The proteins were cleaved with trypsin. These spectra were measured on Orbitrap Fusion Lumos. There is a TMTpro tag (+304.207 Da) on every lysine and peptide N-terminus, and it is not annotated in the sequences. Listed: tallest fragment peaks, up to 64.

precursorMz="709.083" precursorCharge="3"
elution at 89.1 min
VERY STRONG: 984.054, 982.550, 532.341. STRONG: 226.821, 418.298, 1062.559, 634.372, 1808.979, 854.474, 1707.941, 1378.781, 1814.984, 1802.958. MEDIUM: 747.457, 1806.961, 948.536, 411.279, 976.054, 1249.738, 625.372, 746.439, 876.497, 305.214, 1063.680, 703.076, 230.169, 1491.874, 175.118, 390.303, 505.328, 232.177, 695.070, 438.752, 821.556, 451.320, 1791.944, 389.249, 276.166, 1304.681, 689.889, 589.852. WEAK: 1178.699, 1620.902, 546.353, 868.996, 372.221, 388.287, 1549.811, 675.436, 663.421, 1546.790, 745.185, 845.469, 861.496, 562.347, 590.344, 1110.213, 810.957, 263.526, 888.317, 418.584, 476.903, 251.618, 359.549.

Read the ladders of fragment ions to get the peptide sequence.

The neutral mass is 2124.227 Da for the 3+ precursor at m/z 709.083.

From a start of water plus a proton (19.018), the y ions read from the C-terminal end:
y1 175.118: +156.100 = R
y2 276.166: +101.048 = T
y3 389.249: +113.083 = L/I
y4 821.556: +432.307 = K(+304.21)
y6 1063.680: +242.124 = a gap consistent with E + L/I
y7 1178.699: +115.019 = D
y8 1249.738: +71.039 = A
y9 1378.781: +129.043 = E
y10 1491.874: +113.093 = L/I
y11 1620.902: +129.028 = E
y12 1707.941: +87.039 = S
Between the last y ion and the whole peptide (MH+): 417.29 = L/I with the terminal +304.21

b ions, from the N-terminus, starting at a proton (1.007):
b1 418.298: +417.291 = L/I with the terminal +304.21
b2 505.328: +87.030 = S
b3 634.372: +129.044 = E
b4 747.457: +113.085 = L/I
b5 876.497: +129.040 = E
b(n) 1062.559: +186.062 = a gap consistent with W, or A + D, or E + G
b(n) 1304.681: +242.122 = a gap consistent with E + L/I

These singly charged ions give only part of the sequence: LSELEAD[242.122 Da]KLTR. L stands for leucine or isoleucine, which have the same mass.

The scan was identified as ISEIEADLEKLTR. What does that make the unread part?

242.122 = LE (calculated 242.127)
Whole peptide: calculated 2124.229 Da, measured 2124.227.

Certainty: 99%
Annotation:
| m/z | ion |
|---|---|
| 532.341 | y(6)^2 |
| 418.298 | b(1) |
| 1062.559 | b(7) |
| 634.372 | b(3) |
| 854.474 | y(12)^2 |
| 1707.941 | y(12) |
| 1378.781 | y(9) |
| 747.457 | b(4) |
| 411.279 | y(4)^2 |
| 976.054 | b(12)^2 |
| 1249.738 | y(8) |
| 625.372 | y(8)^2 |
| 746.439 | y(10)^2 |
| 876.497 | b(5) |
| 305.214 | whole tag |
| 1063.680 | y(6) |
| 703.076 | precursor-18^3 |
| 1491.874 | y(10) |
| 175.118 | y(1) |
| 390.303 | a(1) |
| 505.328 | b(2) |
| 821.556 | y(4) |
| 389.249 | y(3) |
| 276.166 | y(2) |
| 1304.681 | b(9) |
| 689.889 | y(9)^2 |
| 589.852 | y(7)^2 |
| 1178.699 | y(7) |
| 1620.902 | y(11) |
| 868.996 | b(10)^2 |
| 372.221 | y(3)-17 |
| 675.436 | int(LEK) |
| 845.469 | y(12)-18^2 |
| 562.347 | int(EK) |
| 810.957 | y(11)^2 |